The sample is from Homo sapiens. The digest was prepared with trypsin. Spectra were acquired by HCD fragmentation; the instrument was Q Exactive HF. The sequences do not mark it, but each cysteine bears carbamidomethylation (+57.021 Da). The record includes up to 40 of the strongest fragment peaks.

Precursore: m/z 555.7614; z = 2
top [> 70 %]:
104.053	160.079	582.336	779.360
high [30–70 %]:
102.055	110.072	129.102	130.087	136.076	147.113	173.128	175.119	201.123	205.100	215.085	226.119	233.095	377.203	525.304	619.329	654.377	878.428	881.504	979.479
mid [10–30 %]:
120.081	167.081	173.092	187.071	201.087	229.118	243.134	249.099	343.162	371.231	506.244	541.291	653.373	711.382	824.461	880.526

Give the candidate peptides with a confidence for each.
MTVCLETEK
Confidence in the match: 0.99

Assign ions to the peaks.
mz,ion
102.06,imm. E
104.05,imm. M
129.10,y1-H2O
130.09,y1-NH3
147.11,y1
205.10,a2
215.09,b2-H2O
233.10,b2
377.20,y3
506.24,y4
619.33,y5
779.36,y6
878.43,y7
979.48,y8

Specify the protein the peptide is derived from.
Biliverdin reductase A (BLVRA, P53004), residues 201 to 209.

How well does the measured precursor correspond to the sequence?
A theoretical m/z of 555.7621 puts the error at -1.3 ppm.